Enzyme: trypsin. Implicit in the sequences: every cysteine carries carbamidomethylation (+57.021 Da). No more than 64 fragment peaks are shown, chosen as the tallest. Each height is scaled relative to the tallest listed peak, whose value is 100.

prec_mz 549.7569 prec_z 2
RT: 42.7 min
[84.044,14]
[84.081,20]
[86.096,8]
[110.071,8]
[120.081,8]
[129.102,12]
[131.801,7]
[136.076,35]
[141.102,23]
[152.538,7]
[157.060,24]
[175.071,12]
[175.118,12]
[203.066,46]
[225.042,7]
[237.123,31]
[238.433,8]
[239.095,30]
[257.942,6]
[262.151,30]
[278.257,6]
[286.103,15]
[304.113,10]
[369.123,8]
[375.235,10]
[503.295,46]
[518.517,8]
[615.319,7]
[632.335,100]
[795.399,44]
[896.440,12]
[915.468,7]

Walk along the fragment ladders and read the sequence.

Converting the precursor at m/z 549.7569 (2+) to neutral mass gives 1097.499 Da.

y series | from C-terminus | start H2O + H+ (19.018):
y1 175.118: +156.100 = R
y2 262.151: +87.033 = S
y3 375.235: +113.084 = L/I
y4 503.295: +128.060 = Q
y5 632.335: +129.040 = E
y6 795.399: +163.064 = Y
y7 896.440: +101.041 = T
Whole peptide (MH+) minus the last y ion: 202.07 = a gap that could be A + M, or D + S

The b ions, taken from the N-terminus, build up from a proton (1.007):
b2 203.066: +202.059 = a gap that could be A + M, or D + S
b3 304.113: +101.047 = T

So far the sequence reads [gap 202.059]TYEQLSR, with masses in place of the unread parts. Each L may be isoleucine.

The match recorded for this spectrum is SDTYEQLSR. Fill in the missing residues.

202.059: SD, 202.059 by calculation
Calculated mass 1097.499 Da; observed 1097.499 Da.

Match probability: 0.99
Ions assigned:
84.044 imm E-H2O
86.096 imm L/I
136.076 imm Y
175.071 a2
175.118 y1
203.066 b2
262.151 y2
286.103 b3-H2O
304.113 b3
375.235 y3
503.295 y4
632.335 y5
795.399 y6
896.440 y7